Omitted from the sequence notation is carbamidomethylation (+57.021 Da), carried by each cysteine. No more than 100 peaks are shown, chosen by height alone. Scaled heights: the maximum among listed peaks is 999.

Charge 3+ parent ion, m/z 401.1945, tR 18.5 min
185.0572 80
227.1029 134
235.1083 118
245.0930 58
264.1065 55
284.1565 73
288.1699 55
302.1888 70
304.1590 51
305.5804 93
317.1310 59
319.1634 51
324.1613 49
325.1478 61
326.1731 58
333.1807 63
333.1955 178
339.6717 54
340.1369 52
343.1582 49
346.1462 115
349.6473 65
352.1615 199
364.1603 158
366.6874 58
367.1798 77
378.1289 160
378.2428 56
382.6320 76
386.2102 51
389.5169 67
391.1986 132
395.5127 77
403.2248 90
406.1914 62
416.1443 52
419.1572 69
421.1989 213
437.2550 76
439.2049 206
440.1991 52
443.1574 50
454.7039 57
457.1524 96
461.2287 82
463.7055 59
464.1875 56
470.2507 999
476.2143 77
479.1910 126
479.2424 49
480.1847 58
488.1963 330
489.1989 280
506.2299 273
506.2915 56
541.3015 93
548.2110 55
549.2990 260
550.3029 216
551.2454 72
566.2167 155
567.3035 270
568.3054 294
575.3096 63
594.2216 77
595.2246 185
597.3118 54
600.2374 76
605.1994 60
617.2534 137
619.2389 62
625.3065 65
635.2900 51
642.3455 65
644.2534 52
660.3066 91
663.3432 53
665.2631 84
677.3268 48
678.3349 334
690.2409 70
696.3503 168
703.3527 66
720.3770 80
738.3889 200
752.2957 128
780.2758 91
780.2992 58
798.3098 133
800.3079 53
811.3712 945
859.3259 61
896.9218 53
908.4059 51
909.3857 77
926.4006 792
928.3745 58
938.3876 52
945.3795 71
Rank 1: KFDDEPHWK
Confidence: very strong
Calculated monoisotopic mass: 1200.5564 Da
Precursor error: +4.4 ppm
Explained intensity: 43%
Cleavages seen: 6 of 8
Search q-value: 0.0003
Precursor neutral mass: 1200.562 Da
Order not shown by the fragments: K1-F2, W8-K9
Fragment matches:
mz,ion
333.1955,y2
470.2507,y3
567.3035,y4
284.1565,y4^2
696.3503,y5
811.3712,y6
406.1914,y6^2
926.4006,y7
463.7055,y7^2
391.1986,b3
506.2299,b4
678.3349,y5-H2O
339.6717,y5-H2O^2
908.4059,y7-H2O
909.3857,y7-NH3
454.7039,y7-H2O^2
617.2534,b5-H2O
395.5127,parent-NH3^3
364.1603,int. EPH
378.1289,int. FDD
421.1989,int. PHW
479.1910,int. DEPH

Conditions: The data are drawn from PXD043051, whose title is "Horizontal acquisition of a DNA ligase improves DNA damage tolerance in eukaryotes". Organism(s): Adineta vaga. Experimental condition: material: whole animal soluble protein extract. Digest: trypsin. Run on timsTOF Pro.